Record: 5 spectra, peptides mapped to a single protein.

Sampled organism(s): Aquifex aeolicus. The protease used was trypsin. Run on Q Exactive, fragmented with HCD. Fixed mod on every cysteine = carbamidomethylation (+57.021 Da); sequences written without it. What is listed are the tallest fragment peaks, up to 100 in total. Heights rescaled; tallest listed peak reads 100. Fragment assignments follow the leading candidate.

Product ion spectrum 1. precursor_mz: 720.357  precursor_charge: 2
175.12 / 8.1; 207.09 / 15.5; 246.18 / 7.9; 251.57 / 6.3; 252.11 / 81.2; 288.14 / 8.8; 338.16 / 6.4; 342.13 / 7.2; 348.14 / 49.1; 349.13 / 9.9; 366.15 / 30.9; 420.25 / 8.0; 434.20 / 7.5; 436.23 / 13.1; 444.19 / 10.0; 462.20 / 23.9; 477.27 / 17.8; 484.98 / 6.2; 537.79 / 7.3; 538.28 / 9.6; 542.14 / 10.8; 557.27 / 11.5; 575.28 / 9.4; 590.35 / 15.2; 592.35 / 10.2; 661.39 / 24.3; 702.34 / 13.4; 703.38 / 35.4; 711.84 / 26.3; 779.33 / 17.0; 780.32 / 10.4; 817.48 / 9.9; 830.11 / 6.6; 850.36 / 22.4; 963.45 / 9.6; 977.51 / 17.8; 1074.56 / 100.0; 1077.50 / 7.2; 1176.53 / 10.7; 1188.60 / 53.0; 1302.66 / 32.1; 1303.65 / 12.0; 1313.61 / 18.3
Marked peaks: y11 (1074.56) | b2 (252.11) | y12 (1188.60) | b3-H2O (348.14) | y13 (1302.66) | b3 (366.15) | precursor-NH3++ (711.84) | y7 (661.39) | b8 (850.36) | y10 (977.51) | y5 (477.27) | b7 (779.33) | y6 (590.35) | b12-H2O (1176.53) | b3-NH3 (349.13) | y9 (817.48) | b9 (963.45) | y4 (420.25) | y2 (246.18) | y11++ (537.79) | a3 (338.16)
Shortlist:
1. HNNPCGVALGSSVK: 99%

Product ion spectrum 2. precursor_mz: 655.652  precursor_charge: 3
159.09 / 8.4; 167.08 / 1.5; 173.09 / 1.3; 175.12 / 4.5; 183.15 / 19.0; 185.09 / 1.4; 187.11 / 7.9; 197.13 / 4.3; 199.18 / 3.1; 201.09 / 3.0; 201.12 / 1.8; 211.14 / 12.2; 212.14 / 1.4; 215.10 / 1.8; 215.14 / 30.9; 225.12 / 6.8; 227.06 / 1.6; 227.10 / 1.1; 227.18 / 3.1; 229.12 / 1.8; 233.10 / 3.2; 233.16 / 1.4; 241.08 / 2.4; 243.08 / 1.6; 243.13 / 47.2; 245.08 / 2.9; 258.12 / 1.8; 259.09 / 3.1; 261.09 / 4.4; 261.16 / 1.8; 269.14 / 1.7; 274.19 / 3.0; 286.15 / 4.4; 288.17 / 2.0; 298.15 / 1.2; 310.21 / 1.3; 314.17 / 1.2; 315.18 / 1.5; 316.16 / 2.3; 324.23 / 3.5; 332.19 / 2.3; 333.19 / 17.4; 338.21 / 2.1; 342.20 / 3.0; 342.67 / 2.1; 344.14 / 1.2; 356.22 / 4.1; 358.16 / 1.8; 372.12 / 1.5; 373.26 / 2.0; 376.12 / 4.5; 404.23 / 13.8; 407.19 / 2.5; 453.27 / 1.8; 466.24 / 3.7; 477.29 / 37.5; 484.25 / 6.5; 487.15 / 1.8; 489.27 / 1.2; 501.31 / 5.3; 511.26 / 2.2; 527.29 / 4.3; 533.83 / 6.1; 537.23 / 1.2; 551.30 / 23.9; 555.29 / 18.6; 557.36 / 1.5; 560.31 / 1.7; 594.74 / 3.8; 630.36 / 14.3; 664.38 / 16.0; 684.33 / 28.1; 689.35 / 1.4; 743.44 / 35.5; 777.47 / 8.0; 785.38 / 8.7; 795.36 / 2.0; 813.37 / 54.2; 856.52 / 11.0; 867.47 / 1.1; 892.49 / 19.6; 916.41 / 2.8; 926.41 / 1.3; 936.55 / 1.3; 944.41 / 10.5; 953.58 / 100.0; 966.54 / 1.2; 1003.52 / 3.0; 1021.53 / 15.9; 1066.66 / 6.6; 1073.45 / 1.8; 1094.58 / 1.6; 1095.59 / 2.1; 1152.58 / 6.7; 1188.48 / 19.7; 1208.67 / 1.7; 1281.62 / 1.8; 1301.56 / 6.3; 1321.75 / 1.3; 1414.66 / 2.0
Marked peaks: b7 (813.37) | b6 (684.33) | y4 (551.30) | b10 (1188.48) | y7 (892.49) | b5 (555.29) | y2 (333.19) | y5 (664.38) | y8 (1021.53) | y3 (404.23) | b8 (944.41) | a7 (785.38) | Imm-W (159.09) | y6 (777.47) | y9 (1152.58) | b4 (484.25) | b11 (1301.56) | int(MED) (376.12) | b2 (286.15) | a5 (527.29) | b10++ (594.74) | b4-H2O (466.24) | int(DLL) (342.20) | y8-H2O (1003.52) | a8 (916.41) | b7++ (407.19) | int(LFA) (332.19) | y2-NH3 (316.16) | b6++ (342.67) | b12 (1414.66) | b7-H2O (795.36) | b9 (1073.45) | int(EDL) (358.16) | y10 (1281.62) | b5-H2O++ (269.14) | b8-H2O (926.41) | b9++ (537.23) | int(DLLF) (489.27)
Shortlist:
1. REPTAEEMEDLLFAWK: 99%
Another precursor seems to contribute: ELLPILEQVVR/2 at m/z 654.90, with y1 (175.12) | b2 (243.13) | y2 (274.19) | b3 (356.22) | y3 (373.26) | b4 (453.27) | y4 (501.31) | y5 (630.36) | y6 (743.44) | y7 (856.52) | y8 (953.58) | y9 (1066.66)

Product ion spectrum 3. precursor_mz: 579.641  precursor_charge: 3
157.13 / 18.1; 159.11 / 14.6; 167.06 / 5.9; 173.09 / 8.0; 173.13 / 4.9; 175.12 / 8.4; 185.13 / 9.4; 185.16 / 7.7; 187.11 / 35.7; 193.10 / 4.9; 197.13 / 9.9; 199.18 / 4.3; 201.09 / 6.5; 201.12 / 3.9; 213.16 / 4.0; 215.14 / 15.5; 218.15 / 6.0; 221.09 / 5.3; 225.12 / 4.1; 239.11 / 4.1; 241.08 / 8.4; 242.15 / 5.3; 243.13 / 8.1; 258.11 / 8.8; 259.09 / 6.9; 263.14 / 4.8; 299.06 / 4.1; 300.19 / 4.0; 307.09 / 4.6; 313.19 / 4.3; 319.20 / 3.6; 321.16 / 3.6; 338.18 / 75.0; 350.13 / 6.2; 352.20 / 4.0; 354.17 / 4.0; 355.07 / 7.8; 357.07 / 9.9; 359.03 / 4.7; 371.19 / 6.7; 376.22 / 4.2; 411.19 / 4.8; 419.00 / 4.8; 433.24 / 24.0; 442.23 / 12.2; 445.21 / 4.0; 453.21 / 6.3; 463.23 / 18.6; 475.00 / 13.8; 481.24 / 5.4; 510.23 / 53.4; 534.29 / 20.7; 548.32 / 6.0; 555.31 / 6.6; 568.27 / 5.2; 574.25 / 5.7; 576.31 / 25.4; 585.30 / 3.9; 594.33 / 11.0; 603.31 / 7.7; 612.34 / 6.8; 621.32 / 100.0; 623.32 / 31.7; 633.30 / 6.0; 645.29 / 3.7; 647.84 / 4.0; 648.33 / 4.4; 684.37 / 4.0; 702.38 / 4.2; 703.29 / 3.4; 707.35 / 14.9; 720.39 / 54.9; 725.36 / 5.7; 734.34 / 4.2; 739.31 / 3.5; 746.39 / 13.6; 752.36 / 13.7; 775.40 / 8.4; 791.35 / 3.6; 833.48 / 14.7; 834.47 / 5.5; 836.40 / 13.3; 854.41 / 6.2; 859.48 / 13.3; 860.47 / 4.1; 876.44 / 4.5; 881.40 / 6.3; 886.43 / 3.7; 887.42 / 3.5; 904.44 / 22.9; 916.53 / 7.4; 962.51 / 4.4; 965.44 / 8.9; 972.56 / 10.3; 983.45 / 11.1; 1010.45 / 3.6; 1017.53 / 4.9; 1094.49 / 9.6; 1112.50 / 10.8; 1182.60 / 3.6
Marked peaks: y7 (621.32) | y8 (720.39) | y5 (433.24) | b8 (904.44) | y6 (534.29) | a2 (157.13) | y9 (833.48) | b4 (442.23) | b6-H2O (594.33) | b2 (185.13) | b7 (775.40) | y7-H2O (603.31) | b6 (612.34) | int(LQE) (371.19) | b5 (555.31) | int(GYE) (350.13) | y2 (218.15) | b9 (1017.53) | a8 (876.44) | y10 (962.51) | b3 (313.19) | y4 (376.22) | y8-H2O (702.38) | int(IVS) (300.19) | y2-NH3 (201.12) | b8-H2O (886.43) | y12 (1182.60) | y3 (319.20) | b8-NH3 (887.42)
Shortlist:
1. ALQELGYEIVSTGGTAK: 99%
Another precursor seems to contribute: EITHLMEEELGDYR/3 at m/z 578.94, with y1 (175.12) | b2 (243.13) | y2 (338.18) | b4 (481.24) | y4 (510.23) | y5 (623.32) | b6 (725.36) | y6 (752.36) | b7 (854.41) | y7 (881.40) | b8 (983.45) | b9 (1112.50)

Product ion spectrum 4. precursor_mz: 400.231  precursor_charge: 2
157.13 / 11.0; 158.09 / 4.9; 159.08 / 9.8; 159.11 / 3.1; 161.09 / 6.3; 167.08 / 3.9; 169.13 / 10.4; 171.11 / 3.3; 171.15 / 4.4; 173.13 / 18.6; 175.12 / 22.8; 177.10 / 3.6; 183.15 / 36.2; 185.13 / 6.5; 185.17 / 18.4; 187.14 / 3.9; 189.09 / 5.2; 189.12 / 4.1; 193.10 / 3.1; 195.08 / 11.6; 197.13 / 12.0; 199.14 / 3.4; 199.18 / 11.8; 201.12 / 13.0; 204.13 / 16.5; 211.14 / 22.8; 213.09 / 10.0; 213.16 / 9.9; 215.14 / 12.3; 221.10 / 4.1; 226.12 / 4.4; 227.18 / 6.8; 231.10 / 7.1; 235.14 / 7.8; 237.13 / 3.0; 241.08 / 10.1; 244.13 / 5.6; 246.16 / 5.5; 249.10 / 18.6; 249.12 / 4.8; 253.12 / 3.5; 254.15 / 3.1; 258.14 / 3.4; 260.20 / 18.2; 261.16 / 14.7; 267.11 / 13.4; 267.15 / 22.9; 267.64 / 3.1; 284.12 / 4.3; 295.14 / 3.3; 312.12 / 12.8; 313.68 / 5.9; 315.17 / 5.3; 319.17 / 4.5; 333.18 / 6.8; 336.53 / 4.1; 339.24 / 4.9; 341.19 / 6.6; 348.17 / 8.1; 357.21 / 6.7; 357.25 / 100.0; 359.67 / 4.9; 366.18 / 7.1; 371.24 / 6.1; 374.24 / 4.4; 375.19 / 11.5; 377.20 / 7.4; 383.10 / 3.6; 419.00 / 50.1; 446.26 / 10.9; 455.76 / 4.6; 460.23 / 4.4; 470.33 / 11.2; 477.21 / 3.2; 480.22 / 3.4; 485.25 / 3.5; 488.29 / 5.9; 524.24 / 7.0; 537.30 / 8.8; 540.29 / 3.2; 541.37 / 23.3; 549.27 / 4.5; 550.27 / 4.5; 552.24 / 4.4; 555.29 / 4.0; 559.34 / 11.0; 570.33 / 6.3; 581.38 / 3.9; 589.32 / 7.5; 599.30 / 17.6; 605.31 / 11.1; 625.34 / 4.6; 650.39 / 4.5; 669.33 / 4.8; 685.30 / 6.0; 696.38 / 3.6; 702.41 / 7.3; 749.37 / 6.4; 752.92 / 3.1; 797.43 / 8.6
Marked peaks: y3 (357.25) | y5 (541.37) | y2 (260.20) | b3-H2O (312.12) | y4 (470.33) | b2-H2O (241.08) | a2 (231.10) | y3-H2O (339.24)
Shortlist:
1. EEALPLK: 90%
Another precursor seems to contribute: GEEHVIYINK/3 at m/z 401.21, with y2 (261.16) | y3 (374.24) | y4 (537.30) | b5 (552.24) | y5 (650.39)

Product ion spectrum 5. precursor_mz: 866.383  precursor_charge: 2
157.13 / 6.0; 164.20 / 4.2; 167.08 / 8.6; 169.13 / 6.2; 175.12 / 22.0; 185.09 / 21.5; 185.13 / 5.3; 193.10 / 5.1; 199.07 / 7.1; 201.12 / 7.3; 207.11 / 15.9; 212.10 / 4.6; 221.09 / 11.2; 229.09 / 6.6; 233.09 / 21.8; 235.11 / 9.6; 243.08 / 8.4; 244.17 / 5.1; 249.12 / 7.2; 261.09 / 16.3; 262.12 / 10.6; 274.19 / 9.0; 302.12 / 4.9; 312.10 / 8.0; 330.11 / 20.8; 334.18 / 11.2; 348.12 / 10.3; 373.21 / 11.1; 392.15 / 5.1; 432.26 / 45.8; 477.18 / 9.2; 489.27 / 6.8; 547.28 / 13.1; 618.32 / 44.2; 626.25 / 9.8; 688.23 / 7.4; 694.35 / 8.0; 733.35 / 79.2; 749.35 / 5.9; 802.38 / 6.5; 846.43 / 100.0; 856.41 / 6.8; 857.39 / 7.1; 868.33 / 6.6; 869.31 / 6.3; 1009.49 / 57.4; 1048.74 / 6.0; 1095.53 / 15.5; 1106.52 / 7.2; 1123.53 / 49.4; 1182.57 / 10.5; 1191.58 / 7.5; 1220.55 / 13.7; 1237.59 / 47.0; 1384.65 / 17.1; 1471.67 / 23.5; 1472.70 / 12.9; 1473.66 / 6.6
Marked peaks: y8 (846.43) | y7 (733.35) | y9 (1009.49) | y10 (1123.53) | y11 (1237.59) | y4 (432.26) | y6 (618.32) | y13 (1471.67) | y1 (175.12) | a2 (233.09) | b3-H2O (330.11) | y12 (1384.65) | b2 (261.09) | int(SF-CO) (207.11) | y11-NH3 (1220.55) | y5 (547.28) | int(FN) (262.12) | b3 (348.12) | int(SF) (235.11) | b4-H2O (477.18) | y2 (274.19) | b2-H2O (243.08) | y10-NH3 (1106.52) | precursor-H2O++ (857.39) | b7-H2O (868.33) | int(NN) (229.09) | b7-NH3 (869.31)
Shortlist:
1. EMSFNNYLDADSAVR: 99%

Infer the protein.
Bifunctional purine biosynthesis protein PurH (purH, O67775).

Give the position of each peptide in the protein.
ALQELGYEIVSTGGTAK (19-35), EEALPLK (198-204), EMSFNNYLDADSAVR (241-255), HNNPCGVALGSSVK (271-284), REPTAEEMEDLLFAWK (384-399).

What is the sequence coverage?
Coverage: 69 of 506 residues, 14%.